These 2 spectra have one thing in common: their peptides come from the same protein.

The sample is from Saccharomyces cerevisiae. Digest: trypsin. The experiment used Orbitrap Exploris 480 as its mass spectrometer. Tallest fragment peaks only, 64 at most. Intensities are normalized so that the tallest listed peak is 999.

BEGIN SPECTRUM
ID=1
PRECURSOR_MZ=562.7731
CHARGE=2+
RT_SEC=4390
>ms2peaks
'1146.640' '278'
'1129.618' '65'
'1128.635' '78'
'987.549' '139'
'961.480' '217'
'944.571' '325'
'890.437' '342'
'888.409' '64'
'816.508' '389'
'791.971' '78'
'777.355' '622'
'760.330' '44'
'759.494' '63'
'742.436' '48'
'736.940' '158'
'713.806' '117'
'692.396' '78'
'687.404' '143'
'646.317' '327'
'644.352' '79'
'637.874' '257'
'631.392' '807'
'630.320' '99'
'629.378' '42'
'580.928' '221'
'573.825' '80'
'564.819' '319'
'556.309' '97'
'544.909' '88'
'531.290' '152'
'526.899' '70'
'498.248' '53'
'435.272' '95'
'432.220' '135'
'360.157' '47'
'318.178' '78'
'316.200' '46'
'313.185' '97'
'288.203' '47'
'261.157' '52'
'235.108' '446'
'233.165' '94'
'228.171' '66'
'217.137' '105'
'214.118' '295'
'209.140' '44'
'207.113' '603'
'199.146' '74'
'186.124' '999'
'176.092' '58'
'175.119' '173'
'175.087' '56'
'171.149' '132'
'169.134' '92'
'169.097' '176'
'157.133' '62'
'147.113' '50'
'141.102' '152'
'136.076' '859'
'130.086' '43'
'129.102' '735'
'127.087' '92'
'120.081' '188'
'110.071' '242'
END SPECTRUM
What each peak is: 129.102 [y1-H2O], 130.086 [y1-NH3], 136.076 [immonium Y], 147.113 [y1], 207.113 [a2], 235.108 [b2], 261.157 [y2], 318.178 [y3], 360.157 [internal-IMD], 432.220 [y4], 531.290 [y5], 646.317 [y6], 760.330 [y7-NH3], 777.355 [y7], 890.437 [y8], 961.480 [y9]
Peptide call: YAIMDVNGNK, almost certain

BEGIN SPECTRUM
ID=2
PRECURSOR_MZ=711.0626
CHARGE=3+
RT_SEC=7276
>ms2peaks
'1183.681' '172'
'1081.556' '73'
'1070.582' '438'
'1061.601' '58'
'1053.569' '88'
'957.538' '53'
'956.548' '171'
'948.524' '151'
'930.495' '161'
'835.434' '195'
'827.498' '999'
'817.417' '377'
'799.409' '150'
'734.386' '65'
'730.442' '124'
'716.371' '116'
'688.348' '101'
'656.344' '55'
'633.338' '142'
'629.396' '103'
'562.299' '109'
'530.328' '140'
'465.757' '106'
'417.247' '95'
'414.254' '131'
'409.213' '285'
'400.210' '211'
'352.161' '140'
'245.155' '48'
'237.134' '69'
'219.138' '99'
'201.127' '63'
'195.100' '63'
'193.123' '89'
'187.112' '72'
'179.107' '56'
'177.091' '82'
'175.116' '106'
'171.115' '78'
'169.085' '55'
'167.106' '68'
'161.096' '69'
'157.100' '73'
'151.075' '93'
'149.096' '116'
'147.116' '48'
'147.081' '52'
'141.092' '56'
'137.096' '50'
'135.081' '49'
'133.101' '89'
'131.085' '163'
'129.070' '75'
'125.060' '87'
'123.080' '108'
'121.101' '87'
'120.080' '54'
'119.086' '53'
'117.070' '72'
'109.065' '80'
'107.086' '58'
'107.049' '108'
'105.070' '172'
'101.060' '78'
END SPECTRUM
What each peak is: 175.116 [y1], 237.134 [b2], 352.161 [b3], 409.213 [b8-H2O^2], 414.254 [y7^2], 417.247 [y3], 465.757 [b9-H2O^2], 530.328 [y4], 562.299 [b5], 629.396 [y5], 633.338 [b6], 716.371 [b7-H2O], 730.442 [y6], 734.386 [b7], 817.417 [b8-H2O], 827.498 [y7], 835.434 [b8], 930.495 [b9-H2O], 948.524 [b9], 956.548 [y8], 1053.569 [y9-NH3], 1061.601 [b10], 1070.582 [y9], 1183.681 [y10]
Peptide call: VHDPIATTILNEPTVIIER, almost certain

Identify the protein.
Altered inheritance rate of mitochondria protein 25 (AIM25, P47140).

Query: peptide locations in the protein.
VHDPIATTILNEPTVIIER (67-85), YAIMDVNGNK (102-111).

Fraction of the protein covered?
Coverage = 29/327 residues = 9%.